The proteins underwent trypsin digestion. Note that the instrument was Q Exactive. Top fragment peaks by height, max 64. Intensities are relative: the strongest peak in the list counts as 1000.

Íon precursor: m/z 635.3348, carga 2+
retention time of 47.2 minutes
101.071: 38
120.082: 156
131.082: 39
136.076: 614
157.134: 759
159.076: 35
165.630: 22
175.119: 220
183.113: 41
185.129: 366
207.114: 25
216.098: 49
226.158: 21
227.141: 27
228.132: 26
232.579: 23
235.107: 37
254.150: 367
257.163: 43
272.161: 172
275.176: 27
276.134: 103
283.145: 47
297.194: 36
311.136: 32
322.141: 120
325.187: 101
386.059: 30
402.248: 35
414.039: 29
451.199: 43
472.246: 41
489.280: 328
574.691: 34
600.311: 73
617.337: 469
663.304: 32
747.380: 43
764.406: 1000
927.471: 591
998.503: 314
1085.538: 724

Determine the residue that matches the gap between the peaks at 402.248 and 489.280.
The match is serine (S): gap 87.032, residue mass 87.032.

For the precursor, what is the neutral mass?
1268.655 Da [(m/z − 1.00728) × 2].

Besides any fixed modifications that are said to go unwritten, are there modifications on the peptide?
The answer is no.

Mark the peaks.
imm Q = 101.071, imm F = 120.082, internal SA-CO = 131.082, imm Y = 136.076, a2 = 157.134, internal SA = 159.076, y1 = 175.119, b2 = 185.129, internal AY-CO = 207.114, internal QS = 216.098, internal AY = 235.107, b3-H2O = 254.150, y2-NH3 = 257.163, b3 = 272.161, internal FQ = 276.134, internal SAY = 322.141, b4-H2O = 325.187, y3 = 402.248, y4 = 489.280, y5-NH3 = 600.311, y5 = 617.337, y6-NH3 = 747.380, y6 = 764.406, y7 = 927.471, y8 = 998.503, y9 = 1085.538

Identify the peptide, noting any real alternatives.
ALSAYFQSQVR [0.99]

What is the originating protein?
Protein translocase subunit SecY (secY, A0AA87NS09, Treponema medium), residues 44 to 54.

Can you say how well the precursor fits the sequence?
The mass error is +2.9 ppm, as the calculated m/z is 635.3329.

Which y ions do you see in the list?
y1, y3, y4, y5, y6, y7, y8 and y9.

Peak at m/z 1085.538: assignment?
The m/z 1085.538 peak is y9, meaning the last 9 residues (SAYFQSQVR), charge 1+.